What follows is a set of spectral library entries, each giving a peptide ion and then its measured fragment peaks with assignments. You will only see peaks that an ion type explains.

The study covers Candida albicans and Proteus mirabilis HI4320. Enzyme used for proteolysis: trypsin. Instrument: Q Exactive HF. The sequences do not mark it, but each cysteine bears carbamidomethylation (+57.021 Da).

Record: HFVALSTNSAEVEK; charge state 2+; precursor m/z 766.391
120.081 <13> Imm-F;
129.103 <49> y1-18;
130.087 <15> y1-17;
147.113 <23> y1;
201.087 <4> internal AE;
201.124 <6> internal LS;
219.149 <7> internal FV-28;
229.118 <5> internal EV;
247.145 <7> internal FV;
257.140 <94> a2;
276.155 <12> y2;
285.135 <100> b2;
300.155 <5> internal AEV;
318.182 <7> internal FVA;
366.192 <58> b3-18;
375.223 <12> y3;
384.205 <18> b3;
455.241 <20> b4;
504.270 <10> y4;
540.330 <5> a5;
568.327 <13> b5;
575.305 <9> y5;
655.355 <9> b6;
662.339 <10> y6;
776.377 <6> y7;
877.429 <5> y8;
964.458 <13> y9;
1077.538 <7> y10;
1148.581 <11> y11;
1157.556 <9> b11;
1247.647 <15> y12;
1394.704 <7> y13
Assignment confidence: high, 99%